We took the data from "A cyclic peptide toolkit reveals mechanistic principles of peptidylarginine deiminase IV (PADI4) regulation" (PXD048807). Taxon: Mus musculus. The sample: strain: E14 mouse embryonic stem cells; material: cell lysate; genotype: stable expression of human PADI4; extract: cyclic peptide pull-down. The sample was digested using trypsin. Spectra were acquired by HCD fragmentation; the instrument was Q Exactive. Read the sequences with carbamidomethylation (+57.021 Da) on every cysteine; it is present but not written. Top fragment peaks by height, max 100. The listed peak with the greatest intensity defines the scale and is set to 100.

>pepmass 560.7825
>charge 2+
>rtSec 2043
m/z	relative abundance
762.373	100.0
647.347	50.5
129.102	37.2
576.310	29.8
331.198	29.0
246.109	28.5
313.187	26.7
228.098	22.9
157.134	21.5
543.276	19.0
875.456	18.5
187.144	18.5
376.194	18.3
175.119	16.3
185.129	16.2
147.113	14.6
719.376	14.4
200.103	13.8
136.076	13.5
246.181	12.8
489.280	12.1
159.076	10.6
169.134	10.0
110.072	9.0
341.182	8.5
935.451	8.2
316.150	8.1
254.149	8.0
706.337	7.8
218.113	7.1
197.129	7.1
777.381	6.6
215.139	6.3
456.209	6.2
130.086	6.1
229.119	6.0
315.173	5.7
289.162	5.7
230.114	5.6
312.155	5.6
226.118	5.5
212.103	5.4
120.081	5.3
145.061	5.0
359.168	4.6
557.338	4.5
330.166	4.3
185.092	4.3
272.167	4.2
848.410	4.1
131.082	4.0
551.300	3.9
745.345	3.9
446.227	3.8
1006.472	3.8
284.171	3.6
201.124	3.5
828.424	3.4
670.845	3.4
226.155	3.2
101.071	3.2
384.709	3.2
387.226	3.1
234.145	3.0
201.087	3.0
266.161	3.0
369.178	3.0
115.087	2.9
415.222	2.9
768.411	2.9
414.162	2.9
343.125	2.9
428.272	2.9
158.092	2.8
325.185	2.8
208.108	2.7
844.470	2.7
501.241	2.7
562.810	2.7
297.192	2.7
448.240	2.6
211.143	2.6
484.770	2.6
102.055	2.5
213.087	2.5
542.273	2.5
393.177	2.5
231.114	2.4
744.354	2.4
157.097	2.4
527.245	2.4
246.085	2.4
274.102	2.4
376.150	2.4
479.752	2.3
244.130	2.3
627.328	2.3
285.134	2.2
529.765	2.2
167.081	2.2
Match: SGTIDASISNR
Match probability: 0.99
Other possibilities: none
Modified residues: none; Formula: C44H77N15O19; Calculated monoisotopic mass: 1119.5520 Da; Bonds covered: 9 of 10; Precursor neutral mass: 1119.550 Da; Residues whose order the peaks leave open: S1-G2
Peaks accounted for: y1 +R 175.119; y2 +N 289.162; y3 +S 376.194; y4 +I 489.280; y5 +S 576.310; y6 +A 647.347; y7 +D 762.373; y8 +I 875.456; b2 +SG 145.061; b3 +T 246.109; y1-NH3 158.092; y3-NH3 359.168; y6-H2O²⁺ 315.173; y7-NH3 745.345; y9-H2O²⁺ 479.752; b3-H2O 228.098; b4-H2O 341.182; b5-H2O 456.209; b6-H2O 527.245; a3 218.113; internal GT-CO 131.082; internal GT 159.076; internal TI-CO 187.144; internal TI-H2O 197.129; internal SI 201.124; internal TI 215.139; internal ID 229.119; internal DAS 274.102; internal TID-H2O 312.155; internal TID 330.166